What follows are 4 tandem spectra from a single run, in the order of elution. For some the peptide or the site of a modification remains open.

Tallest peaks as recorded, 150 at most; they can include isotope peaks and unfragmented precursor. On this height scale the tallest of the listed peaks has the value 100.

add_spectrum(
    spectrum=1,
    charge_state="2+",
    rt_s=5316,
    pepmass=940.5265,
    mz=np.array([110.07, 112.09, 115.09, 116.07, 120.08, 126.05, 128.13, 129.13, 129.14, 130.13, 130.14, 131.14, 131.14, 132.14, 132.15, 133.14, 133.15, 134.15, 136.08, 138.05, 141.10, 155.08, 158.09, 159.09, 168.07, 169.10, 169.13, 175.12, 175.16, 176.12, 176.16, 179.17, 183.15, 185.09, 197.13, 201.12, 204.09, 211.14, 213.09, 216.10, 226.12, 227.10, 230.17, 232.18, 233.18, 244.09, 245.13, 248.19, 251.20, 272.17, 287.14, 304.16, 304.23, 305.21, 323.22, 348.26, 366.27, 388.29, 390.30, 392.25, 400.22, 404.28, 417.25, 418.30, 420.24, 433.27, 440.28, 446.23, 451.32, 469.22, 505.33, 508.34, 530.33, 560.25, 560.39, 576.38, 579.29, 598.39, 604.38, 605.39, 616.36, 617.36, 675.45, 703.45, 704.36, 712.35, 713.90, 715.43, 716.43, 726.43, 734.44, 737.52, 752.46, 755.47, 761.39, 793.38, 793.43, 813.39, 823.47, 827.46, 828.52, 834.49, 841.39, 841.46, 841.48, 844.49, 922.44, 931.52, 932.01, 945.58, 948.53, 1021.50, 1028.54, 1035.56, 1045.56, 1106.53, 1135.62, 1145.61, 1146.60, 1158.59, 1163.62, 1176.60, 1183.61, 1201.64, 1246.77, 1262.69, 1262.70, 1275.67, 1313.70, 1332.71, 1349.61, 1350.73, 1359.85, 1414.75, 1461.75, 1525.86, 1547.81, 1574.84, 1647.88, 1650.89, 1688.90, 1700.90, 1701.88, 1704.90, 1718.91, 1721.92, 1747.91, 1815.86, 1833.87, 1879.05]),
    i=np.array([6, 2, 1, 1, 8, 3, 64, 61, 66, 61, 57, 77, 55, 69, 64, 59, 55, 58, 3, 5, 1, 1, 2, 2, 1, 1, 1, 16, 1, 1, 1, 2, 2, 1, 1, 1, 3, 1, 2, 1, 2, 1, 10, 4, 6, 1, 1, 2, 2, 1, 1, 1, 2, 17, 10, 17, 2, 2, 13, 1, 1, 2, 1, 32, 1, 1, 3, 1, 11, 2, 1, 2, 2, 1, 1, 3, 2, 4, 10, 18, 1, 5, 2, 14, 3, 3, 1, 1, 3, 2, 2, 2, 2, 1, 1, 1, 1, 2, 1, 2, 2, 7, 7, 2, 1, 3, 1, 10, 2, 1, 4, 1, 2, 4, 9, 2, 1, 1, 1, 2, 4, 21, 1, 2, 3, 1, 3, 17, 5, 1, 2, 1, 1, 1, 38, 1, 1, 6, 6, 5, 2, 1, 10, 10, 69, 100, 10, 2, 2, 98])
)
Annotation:
- 175.12: y1 +R
- 304.16: y2 +E
- 417.25: y3 +I
- 530.33: y4 +L
- 617.36: y5 +S
- 716.43: y6 +V
- 844.49: y7 +Q
- 931.52: y8 +S
- 1045.56: y9 +N
- 1176.60: y10 +M
- 1275.67: y11 +V
- 1461.75: y12 +W
- 418.30: b1 +[+304.2071]-L
- 604.38: b2 +W
- 703.45: b3 +V
- 834.49: b4 +M
- 948.53: b5 +N
- 1035.56: b6 +S
- 1163.62: b7 +Q
- 1262.69: b8 +V
- 158.09: y1-NH3
- 287.14: y2-NH3
- 400.22: y3-NH3
- 827.46: y7-NH3
- 1028.54: y9-NH3
- 1158.59: y10-H2O
- 1145.61: b7-H2O
- 1146.60: b7-NH3
- 390.30: a1
- 576.38: a2
- 675.45: a3
- 1135.62: a7
- 1879.05: p
- 112.09: imm(R-NH3)
- 159.09: imm(W)
- 305.21: cleaved tag
- 128.13: tag reporter
- 129.13: tag reporter
- 129.14: tag reporter
- 130.13: tag reporter
- 130.14: tag reporter
- 131.14: tag reporter
- 131.14: tag reporter
- 132.14: tag reporter
- 132.15: tag reporter
- 133.14: tag reporter
- 133.15: tag reporter
- 134.15: tag reporter
- 176.12: y1 isotope
Hits: {"[+304.2071]-LWVMNSQVSLIER picked at isotope +1": 0.99}
Explained intensity: 71%; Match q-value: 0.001; Protein's organism: Rattus norvegicus

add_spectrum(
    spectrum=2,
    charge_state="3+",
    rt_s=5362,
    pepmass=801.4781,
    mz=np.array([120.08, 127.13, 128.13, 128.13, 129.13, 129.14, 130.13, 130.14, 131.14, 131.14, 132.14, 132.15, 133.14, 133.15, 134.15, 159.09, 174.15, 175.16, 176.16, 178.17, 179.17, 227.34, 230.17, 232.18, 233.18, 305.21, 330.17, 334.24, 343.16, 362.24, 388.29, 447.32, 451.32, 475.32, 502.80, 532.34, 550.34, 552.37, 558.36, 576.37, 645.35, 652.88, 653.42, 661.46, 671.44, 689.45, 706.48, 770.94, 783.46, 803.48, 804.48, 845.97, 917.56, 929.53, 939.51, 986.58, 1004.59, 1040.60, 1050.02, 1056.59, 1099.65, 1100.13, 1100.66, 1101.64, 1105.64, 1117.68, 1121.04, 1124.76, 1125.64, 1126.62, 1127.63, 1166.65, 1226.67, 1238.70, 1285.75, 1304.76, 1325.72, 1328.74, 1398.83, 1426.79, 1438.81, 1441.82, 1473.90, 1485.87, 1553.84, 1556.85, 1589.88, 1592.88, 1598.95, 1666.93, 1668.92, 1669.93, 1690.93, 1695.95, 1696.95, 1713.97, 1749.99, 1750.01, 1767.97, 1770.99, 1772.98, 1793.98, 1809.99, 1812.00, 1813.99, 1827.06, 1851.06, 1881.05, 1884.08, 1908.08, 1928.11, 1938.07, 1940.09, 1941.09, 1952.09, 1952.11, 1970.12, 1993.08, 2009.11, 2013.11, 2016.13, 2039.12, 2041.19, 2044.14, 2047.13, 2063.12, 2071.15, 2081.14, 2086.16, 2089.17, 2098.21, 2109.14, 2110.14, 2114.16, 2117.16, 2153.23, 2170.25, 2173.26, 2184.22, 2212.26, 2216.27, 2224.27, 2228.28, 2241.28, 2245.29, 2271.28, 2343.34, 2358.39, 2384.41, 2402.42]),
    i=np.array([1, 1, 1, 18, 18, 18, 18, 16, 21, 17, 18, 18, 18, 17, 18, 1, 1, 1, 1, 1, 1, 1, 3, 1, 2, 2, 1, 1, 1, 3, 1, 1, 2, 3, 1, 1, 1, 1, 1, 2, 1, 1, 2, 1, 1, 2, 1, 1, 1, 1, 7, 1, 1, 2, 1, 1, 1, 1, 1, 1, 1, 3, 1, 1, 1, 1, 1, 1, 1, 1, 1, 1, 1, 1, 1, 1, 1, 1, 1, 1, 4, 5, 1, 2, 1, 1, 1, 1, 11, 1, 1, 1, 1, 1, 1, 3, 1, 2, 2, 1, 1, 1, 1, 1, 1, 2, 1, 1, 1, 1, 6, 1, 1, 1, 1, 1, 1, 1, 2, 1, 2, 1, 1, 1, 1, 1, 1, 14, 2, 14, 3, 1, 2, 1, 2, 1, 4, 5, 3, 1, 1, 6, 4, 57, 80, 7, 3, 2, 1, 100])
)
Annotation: no ion series assigned
Hits: no peptide assigned

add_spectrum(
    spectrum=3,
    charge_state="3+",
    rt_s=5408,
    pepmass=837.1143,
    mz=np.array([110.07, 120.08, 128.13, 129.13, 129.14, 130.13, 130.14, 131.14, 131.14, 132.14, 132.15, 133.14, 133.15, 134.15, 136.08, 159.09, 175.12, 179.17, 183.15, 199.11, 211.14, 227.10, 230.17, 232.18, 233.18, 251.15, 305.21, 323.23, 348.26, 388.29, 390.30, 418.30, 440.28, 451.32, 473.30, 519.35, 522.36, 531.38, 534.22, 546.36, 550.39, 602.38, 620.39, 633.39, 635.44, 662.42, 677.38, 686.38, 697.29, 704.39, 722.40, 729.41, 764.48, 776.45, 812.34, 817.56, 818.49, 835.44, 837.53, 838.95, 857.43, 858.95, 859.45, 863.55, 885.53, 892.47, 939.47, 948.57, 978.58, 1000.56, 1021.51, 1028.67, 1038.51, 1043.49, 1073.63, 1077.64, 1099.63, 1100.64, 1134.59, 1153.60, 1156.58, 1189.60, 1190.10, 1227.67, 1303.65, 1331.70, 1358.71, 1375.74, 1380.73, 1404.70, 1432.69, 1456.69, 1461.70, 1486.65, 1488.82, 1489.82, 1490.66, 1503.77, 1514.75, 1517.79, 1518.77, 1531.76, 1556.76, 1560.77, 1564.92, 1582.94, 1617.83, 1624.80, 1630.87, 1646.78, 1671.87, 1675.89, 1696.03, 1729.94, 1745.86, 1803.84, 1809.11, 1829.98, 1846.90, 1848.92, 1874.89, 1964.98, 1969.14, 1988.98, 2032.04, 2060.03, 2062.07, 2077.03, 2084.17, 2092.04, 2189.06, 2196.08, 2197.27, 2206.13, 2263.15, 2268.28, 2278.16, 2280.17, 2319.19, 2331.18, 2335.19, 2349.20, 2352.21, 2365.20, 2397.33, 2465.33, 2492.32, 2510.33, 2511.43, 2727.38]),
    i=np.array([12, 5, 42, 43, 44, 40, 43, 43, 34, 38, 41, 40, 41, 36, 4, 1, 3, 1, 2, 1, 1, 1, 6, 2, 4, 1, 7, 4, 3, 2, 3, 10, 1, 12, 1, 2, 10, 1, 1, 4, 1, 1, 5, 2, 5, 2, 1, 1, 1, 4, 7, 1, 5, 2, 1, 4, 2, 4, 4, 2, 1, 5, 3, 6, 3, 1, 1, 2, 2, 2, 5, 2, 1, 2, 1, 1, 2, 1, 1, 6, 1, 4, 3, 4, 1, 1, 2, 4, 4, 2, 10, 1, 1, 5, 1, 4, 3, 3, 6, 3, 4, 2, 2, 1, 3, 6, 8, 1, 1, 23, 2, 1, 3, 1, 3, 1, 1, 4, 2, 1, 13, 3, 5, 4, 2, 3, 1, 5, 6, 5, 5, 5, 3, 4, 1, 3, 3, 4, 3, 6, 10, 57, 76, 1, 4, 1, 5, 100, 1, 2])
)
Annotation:
- 451.32: y1 +K[+304.2071]
- 522.36: y2 +A
- 635.44: y3 +I
- 764.48: y4 +E
- 863.55: y5 +V
- 978.58: y6 +D
- 1077.64: y7 +V
- 2092.04: y16
- 418.30: b1 +[+304.2071]-L
- 546.36: b2 +Q
- 633.39: b3 +S
- 892.47: b6 +SDG
- 1043.49: b7 +E[+21.9819]
- 1156.58: b8 +I
- 1303.65: b9 +F
- 1432.69: b10 +E
- 1531.76: b11 +V
- 1646.78: b12 +D
- 1745.86: b13 +V
- 1874.89: b14 +E
- 390.30: a1
- 1404.70: a10
- 1503.77: a11
- 1846.90: a14
- 120.08: imm(F)
- 305.21: cleaved tag
- 128.13: tag reporter
- 129.13: tag reporter
- 129.14: tag reporter
- 130.13: tag reporter
- 130.14: tag reporter
- 131.14: tag reporter
- 131.14: tag reporter
- 132.14: tag reporter
- 132.15: tag reporter
- 133.14: tag reporter
- 133.15: tag reporter
- 134.15: tag reporter
Hits: {"[+304.2071]-LQSSDGEIFEVDVEIAK[+304.2071] plus a sodium ion in place of a proton (+21.982 Da), site not determined": 0.90}

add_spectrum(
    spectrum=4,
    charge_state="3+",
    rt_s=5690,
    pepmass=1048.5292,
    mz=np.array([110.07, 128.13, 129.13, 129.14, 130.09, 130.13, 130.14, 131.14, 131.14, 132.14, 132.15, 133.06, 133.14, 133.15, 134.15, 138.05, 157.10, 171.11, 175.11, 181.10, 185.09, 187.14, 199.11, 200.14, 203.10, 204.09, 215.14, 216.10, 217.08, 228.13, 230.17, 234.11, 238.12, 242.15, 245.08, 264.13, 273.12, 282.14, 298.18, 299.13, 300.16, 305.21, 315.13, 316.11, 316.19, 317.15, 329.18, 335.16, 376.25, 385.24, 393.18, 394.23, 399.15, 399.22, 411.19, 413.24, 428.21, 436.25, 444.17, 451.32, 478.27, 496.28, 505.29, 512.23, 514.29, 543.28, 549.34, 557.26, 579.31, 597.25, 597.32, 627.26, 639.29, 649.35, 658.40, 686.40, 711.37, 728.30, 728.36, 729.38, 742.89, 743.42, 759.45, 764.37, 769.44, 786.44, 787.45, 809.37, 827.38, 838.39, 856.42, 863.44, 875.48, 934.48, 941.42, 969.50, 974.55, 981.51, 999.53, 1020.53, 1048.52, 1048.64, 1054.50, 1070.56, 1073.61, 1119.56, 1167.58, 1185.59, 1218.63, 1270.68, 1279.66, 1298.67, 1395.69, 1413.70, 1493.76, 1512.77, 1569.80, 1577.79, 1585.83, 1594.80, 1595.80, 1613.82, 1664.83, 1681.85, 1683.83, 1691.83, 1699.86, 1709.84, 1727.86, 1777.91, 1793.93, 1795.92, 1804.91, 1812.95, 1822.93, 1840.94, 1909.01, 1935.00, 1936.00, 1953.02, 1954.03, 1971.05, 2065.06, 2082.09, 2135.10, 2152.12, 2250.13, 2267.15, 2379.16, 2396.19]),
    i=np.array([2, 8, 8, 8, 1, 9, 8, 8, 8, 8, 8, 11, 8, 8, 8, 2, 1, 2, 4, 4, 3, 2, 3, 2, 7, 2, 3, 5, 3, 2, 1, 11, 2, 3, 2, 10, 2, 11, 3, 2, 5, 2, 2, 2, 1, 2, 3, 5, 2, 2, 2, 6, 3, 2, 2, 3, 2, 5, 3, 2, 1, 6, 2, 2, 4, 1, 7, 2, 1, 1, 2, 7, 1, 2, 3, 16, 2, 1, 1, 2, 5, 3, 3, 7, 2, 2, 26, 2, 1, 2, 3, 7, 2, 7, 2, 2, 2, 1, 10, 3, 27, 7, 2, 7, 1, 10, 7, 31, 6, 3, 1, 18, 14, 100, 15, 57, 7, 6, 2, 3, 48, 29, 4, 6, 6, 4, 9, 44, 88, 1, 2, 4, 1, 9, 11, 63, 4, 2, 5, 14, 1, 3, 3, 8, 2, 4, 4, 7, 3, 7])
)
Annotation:
- 234.11: y2 +TN
- 335.16: y3 +T
- 436.25: b1 +[+304.2071]-M
- 549.34: b2 +I
- 686.40: b3 +H
- 787.45: b4 +T
- 394.23: b4 2+
- 999.53: b6 +PD
- 1070.56: b7 +A
- 1185.59: b8 +D
- 1298.67: b9 +L
- 1413.70: b10 +D
- 1512.77: b11 +V
- 1613.82: b12 +T
- 1727.86: b13 +N
- 1840.94: b14 +I
- 2082.09: b16 +LQ
- 216.10: y2-H2O
- 217.08: y2-NH3
- 317.15: y3-H2O
- 729.38: y7-H2O
- 769.44: b4-H2O
- 981.51: b6-H2O
- 1167.58: b8-H2O
- 1395.69: b10-H2O
- 1595.80: b12-H2O
- 1709.84: b13-H2O
- 1822.93: b14-H2O
- 1936.00: b15-H2O
- 2065.06: b16-NH3
- 2135.10: b17-H2O
- 2250.13: b18-H2O
- 2379.16: b19-H2O
- 658.40: a3
- 759.45: a4
- 1270.68: a9
- 1585.83: a12
- 1699.86: a13
- 1812.95: a14
- 1048.52: p 3+
- 171.11: internal-TP-CO
- 175.11: internal-TT-CO
- 181.10: internal-TP-H2O
- 185.09: internal-TT-H2O
- 187.14: internal-TL-CO
- 199.11: internal-TP
- 200.14: internal-NI-CO
- 203.10: internal-TT
- 215.14: internal-TL
- 228.13: internal-NI
- 242.15: internal-LQ
- 245.08: internal-DE
- 298.18: internal-TTL-H2O
- 300.16: internal-ADL
- 315.13: internal-QAD
- 316.11: internal-ADE
- 316.19: internal-TTL
- 329.18: internal-TNI
- 399.15: internal-PDAD
- 413.24: internal-PTTL
- 428.21: internal-LQAD
- 444.17: internal-QADE
- 512.23: internal-PDADL
- 514.29: internal-PTTLT
- 627.26: internal-PDADLD
- 110.07: imm(H)
- 305.21: cleaved tag
- 128.13: tag reporter
- 129.13: tag reporter
- 129.14: tag reporter
- 130.13: tag reporter
- 130.14: tag reporter
- 131.14: tag reporter
- 131.14: tag reporter
- 132.14: tag reporter
- 132.15: tag reporter
- 133.14: tag reporter
- 133.15: tag reporter
- 134.15: tag reporter
Hits: {"[+304.2071]-MIHTPDADLDVTNILQADEPTTLTTN": 0.99}
Mass error: -0.2 ppm; Explained intensity: 77%; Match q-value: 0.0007; Protein's organism: Rattus norvegicus

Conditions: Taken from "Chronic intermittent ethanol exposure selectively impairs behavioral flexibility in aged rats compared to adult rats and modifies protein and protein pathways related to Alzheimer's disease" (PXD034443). The sample derives from Rattus norvegicus. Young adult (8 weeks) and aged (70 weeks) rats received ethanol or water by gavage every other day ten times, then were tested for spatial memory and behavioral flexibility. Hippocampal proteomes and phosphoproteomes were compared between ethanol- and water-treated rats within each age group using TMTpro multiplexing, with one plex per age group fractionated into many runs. Conditions of this sample: material: hippocampus; time: aged (70 weeks old at start); tmt mix: ethanol gavage and water gavage rats; fraction: 18. The digesting enzyme was trypsin. Data acquired on Q Exactive HF.